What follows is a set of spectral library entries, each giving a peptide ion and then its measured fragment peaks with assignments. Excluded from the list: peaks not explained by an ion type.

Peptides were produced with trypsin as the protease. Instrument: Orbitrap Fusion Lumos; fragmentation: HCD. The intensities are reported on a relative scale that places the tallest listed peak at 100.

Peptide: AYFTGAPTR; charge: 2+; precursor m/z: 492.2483
(120.080,30) immonium F | (136.075,58) immonium Y | (158.092,2) y1-NH3 | (171.112,2) internal PT-CO | (175.118,9) y1 | (199.107,2) internal PT | (207.112,94) a2 | (221.127,11) internal FT-CO |
(226.117,3) internal GAP | (231.112,2) internal FT-H2O | (235.107,31) b2 | (249.122,8) internal FT | (292.659,2) y6-H2O++ | (356.191,21) y3-NH3 | (366.194,13) y7-H2O++ | (373.218,19) y3 |
(382.175,4) b3 | (427.229,3) y4-NH3 | (444.254,10) y4 | (501.276,80) y5 | (584.313,3) y6-H2O | (585.299,2) y6-NH3 | (602.323,94) y6 | (731.379,14) y7-H2O |
(749.389,100) y7 | (912.449,2) y8
ID confidence: very high

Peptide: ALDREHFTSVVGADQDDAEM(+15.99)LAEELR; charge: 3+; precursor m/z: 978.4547
(175.118,19) y1 | (243.132,16) internal EL | (288.201,43) y2 | (417.245,24) y3 | (435.213,19) b7++ | (485.738,29) b8++ | (520.248,100) b9-H2O++ | (529.253,73) b9++ |
(546.282,24) y4 | (569.781,46) b10-H2O++ | (578.787,39) b10++ | (617.323,37) y5 | (628.320,16) b11++ | (628.825,19) b11++ M+1 | (656.832,26) b12++ | (722.351,36) b6 |
(749.867,23) b14++ | (942.489,25) y8-CH4SO | (964.432,23) b18++ | (972.784,17) parent-NH3+++ | (1006.473,18) y8 | (1013.520,20) y9-CH4SO | (1077.516,29) y9 | (1156.561,38) b10 |
(1243.579,32) y11-CH4SO | (1255.632,41) b11 | (1307.570,20) y11 | (1498.718,22) b14 | (1550.659,31) y13 | (1614.717,30) y15-CH4SO | (1678.710,37) y15
ID confidence: very high